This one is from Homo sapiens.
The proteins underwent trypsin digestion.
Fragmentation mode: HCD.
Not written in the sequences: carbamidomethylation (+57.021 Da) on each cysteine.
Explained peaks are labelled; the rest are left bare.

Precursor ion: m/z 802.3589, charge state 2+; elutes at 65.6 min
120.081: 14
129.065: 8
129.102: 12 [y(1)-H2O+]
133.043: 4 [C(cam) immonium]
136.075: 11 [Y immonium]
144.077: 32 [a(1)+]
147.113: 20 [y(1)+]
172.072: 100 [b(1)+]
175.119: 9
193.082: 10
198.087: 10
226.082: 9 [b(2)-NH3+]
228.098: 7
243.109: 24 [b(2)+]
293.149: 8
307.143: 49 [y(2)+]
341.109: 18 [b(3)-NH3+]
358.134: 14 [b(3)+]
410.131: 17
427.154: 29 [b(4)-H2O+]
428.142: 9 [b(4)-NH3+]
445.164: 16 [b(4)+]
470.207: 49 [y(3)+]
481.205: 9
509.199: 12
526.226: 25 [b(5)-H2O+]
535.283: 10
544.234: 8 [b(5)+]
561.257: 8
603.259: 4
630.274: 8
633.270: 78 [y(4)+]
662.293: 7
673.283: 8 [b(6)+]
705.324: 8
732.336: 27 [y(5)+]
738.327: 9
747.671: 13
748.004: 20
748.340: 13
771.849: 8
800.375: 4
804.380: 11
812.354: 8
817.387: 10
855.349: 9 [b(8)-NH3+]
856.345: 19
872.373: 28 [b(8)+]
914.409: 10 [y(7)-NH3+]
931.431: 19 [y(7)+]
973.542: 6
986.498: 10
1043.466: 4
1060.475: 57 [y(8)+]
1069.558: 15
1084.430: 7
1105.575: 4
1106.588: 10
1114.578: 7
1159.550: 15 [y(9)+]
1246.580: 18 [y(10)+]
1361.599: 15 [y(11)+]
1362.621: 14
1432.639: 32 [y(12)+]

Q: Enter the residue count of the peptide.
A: It has 13 residues.

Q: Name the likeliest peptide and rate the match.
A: [+43.0058]-QADSVEQAVYYCK (confidence 99%)